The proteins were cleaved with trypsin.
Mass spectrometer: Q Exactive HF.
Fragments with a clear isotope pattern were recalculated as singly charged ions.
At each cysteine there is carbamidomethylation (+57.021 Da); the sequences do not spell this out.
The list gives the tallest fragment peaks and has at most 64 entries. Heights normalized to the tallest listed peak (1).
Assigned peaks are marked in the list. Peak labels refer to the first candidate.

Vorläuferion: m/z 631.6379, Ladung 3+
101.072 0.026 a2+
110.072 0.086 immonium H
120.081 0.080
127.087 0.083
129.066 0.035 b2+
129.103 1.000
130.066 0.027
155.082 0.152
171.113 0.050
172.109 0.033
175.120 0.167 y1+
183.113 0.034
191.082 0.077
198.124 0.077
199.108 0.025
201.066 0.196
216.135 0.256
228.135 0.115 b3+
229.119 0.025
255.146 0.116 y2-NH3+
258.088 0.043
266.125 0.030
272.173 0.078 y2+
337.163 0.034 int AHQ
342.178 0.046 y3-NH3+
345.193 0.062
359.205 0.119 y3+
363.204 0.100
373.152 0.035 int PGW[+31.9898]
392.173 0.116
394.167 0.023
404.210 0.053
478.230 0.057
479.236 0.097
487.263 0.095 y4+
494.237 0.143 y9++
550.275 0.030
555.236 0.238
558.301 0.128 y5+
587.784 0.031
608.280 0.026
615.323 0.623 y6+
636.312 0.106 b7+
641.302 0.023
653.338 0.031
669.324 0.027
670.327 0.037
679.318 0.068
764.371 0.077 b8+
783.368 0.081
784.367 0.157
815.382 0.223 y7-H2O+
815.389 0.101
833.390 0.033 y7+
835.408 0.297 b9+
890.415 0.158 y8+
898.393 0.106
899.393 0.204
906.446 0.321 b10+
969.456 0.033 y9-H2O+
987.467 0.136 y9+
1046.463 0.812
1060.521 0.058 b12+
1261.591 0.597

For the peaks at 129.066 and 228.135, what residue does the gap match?
Gap: 99.069 | Match: valine (V) | Residue mass: 99.068

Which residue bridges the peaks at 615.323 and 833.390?
The separation is 218.067, consistent with tryptophan (W) with dioxidation at residue mass 218.069.

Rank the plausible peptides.
1. GAVEAAHQAAPGW[+31.9898]GAQSPR: fairly confident

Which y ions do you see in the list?
y1, y2, y3, y4, y5, y6, y7, y8 and y9.

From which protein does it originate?
Aldehyde dehydrogenase family 16 member A1 (Aldh16a1, Q571I9), residues 568 to 586.

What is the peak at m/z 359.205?
Ion y3+ is the peak at m/z 359.205: the last 3 residues (SPR), charge 1+.

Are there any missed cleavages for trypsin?
The peptide contains none.